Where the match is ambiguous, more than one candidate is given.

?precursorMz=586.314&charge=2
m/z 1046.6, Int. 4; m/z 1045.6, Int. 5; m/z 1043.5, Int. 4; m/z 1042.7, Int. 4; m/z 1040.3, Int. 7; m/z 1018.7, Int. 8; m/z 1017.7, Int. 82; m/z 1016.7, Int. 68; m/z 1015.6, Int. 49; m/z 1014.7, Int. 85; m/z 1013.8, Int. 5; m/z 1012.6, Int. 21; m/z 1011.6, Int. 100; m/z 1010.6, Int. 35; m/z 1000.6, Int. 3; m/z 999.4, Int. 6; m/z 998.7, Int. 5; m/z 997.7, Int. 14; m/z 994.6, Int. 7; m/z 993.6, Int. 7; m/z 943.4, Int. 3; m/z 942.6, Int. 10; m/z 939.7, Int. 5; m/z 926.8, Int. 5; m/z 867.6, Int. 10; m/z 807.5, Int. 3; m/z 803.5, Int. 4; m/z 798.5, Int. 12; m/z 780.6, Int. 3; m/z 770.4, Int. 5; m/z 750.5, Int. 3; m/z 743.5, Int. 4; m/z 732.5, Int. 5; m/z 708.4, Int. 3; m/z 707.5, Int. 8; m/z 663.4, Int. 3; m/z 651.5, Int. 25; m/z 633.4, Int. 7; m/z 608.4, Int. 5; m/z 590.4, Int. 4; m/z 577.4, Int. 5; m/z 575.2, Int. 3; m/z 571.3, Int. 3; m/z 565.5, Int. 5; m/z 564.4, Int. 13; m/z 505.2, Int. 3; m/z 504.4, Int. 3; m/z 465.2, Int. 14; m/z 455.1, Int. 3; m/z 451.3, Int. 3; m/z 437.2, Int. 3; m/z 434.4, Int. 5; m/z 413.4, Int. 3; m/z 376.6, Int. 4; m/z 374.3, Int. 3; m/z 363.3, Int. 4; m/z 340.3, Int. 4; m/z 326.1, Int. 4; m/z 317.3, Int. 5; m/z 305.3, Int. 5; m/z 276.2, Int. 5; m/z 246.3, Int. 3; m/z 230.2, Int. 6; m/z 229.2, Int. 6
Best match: [TMTpro]-C[Carbamidomethyl]VSFQAR
Certainty: 0.90
PTMs: a TMTpro tag on the N-terminus and carbamidomethylation on C1
Calculated monoisotopic mass: 1170.6140 Da
Source protein: Protein deacetylase HDAC6 (HDAC6, Q9UBN7)
Observed mass: 1170.613 Da
Fragment assignments:
m/z 651.5: b3
m/z 465.2: b1
m/z 997.7: b6
m/z 564.4: b2
m/z 798.5: b4
m/z 707.5: y6
m/z 633.4: b3-H2O
m/z 998.7: b6+i
m/z 565.5: b2+i
m/z 608.4: y5
m/z 590.4: y5-H2O
m/z 780.6: b4-H2O
m/z 708.4: y6+i
m/z 374.3: y3
m/z 504.4: y4-NH3
m/z 246.3: y2

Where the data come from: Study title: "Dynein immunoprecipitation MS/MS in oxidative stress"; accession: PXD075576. Organism(s): Homo sapiens. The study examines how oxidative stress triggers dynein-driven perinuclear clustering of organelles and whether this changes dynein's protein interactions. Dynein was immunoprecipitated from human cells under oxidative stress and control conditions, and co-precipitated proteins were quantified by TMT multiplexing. Protease for the digest: trypsin. MS instrument: Orbitrap Eclipse | fragmentation: HCD. Expect fragment mass errors of up to 0.5 m/z.